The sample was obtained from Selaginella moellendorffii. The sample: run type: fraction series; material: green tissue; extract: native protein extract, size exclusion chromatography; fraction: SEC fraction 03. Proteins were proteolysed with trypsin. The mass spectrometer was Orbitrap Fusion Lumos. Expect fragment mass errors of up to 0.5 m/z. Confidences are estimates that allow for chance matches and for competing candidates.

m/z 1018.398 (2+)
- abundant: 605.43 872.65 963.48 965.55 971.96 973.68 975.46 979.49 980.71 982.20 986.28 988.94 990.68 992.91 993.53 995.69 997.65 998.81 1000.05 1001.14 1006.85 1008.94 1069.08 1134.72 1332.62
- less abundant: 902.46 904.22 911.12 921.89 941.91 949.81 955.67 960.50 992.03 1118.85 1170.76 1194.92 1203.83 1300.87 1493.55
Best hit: AAEEEEDQGDEEVGEDER
Probability: 60%
Neutral mass: 2034.781 Da
Assigned peaks: 605.43 y5 | 902.46 b8 | 1134.72 y10 | 1332.62 b12